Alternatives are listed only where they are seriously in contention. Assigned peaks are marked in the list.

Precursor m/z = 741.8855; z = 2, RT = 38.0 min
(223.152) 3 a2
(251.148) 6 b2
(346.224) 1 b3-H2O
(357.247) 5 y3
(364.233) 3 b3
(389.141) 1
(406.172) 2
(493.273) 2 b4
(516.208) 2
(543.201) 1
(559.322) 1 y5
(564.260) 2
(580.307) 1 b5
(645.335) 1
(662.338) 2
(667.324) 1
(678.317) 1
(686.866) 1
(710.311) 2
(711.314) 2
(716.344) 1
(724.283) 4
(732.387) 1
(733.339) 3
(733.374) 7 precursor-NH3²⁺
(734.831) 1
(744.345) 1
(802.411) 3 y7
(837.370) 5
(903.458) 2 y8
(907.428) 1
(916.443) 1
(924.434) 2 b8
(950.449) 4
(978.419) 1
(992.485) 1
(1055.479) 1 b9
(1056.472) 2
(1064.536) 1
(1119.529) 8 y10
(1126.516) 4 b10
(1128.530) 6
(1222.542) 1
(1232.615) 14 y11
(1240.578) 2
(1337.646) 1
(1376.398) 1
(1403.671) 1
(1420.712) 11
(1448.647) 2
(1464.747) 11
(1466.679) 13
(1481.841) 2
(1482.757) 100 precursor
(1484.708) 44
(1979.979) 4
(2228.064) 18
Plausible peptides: {"HLIESTNEMAPLK": "99%"}
Modifications: none
Cleavages seen: 8 of 12
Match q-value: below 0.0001
Measured neutral mass: 1481.756 Da
Order taken from the database: H1-L2, N7-E8, P11-K13

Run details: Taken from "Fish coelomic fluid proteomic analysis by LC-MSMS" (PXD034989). The peptides come from proteins digested with trypsin. MS/MS acquired on timsTOF Pro.